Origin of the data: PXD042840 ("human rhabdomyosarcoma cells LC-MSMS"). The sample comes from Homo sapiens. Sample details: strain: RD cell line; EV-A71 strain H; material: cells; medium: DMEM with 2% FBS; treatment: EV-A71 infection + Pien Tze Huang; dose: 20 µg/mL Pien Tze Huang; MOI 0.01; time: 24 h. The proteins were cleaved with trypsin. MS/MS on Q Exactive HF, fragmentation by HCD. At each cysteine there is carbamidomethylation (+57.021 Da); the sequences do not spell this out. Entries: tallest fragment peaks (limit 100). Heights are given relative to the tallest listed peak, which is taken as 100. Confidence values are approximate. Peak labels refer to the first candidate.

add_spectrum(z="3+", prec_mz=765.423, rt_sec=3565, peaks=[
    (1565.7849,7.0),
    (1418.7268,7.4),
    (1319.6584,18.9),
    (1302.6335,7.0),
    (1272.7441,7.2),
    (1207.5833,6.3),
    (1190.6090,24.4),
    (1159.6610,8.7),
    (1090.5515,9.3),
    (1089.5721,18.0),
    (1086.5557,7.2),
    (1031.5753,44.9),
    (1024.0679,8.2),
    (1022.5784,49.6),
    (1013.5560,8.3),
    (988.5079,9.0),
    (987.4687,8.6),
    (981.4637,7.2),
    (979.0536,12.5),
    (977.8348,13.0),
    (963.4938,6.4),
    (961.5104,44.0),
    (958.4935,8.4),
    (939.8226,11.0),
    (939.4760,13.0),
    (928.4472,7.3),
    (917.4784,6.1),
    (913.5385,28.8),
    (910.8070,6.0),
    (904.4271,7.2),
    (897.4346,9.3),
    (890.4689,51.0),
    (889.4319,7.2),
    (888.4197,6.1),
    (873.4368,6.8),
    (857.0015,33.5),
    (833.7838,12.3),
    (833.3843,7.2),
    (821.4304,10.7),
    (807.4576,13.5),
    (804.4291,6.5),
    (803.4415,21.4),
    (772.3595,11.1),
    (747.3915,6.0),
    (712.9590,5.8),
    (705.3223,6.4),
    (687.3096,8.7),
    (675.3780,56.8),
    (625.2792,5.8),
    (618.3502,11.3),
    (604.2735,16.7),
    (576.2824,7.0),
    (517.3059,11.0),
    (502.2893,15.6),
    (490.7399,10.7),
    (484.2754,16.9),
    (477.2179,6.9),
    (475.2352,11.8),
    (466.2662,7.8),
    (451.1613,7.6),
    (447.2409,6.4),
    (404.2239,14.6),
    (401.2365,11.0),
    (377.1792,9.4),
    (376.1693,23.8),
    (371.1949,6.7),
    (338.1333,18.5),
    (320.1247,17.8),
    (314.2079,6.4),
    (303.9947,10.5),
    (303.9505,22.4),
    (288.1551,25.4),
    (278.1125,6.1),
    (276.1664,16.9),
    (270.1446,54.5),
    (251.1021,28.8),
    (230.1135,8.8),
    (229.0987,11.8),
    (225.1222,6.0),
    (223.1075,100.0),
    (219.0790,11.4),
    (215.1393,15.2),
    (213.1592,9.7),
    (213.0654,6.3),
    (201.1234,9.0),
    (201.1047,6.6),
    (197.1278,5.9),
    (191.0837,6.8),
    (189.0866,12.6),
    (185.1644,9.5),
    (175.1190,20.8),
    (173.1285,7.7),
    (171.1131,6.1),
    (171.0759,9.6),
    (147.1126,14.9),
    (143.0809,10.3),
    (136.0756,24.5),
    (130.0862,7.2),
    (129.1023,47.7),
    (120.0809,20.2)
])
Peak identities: 147.1126 y1 +K, 821.4304 y8, 1031.5753 y10 +PI, 1159.6610 y11 +K, 1272.7441 y12 +L, 807.4576 y15^2 +NNL, 857.0015 y16^2 +V, 913.5385 y17^2 +I, 979.0536 y18^2 +M, 1022.5784 y19^2 +S, 251.1021 b2 +SY, 338.1333 b3 +S, 129.1023 y1-H2O, 130.0862 y1-NH3, 917.4784 y9-NH3, 1013.5560 y10-H2O, 320.1247 b3-H2O, 451.1613 b4-H2O, 958.4935 b18-NH3^2, 223.1075 a2, 136.0756 imm. Y
Hits:
* SYSMIVNNLLKPISVEGSSKK: secure, 99%
Modified residues: none | Molecular formula: C101H172N26O32S | Calculated mass: 2293.2352 Da | Explained intensity: 33% | Protein: Calcyclin-binding protein (CACYBP, Q9HB71) | Species: Homo sapiens | Precursor neutral mass: 2293.247 Da | Residues the ladder does not order: S1-Y2, N7-L9, P12-I13, S14-K20
Likely co-fragmented peptide: STVLTPMFVETQASQGTLQTR (3+, m/z 765.73): 175.1190 y1, 189.0866 b2, 276.1664 y2, 288.1551 b3, 401.2365 b4, 404.2239 y3, 502.2893 b5, 517.3059 y4, 618.3502 y5, 675.3780 y6, 890.4689 y8, 1190.6090 y11, 1319.6584 y12, 1418.7268 y13, 1565.7849 y14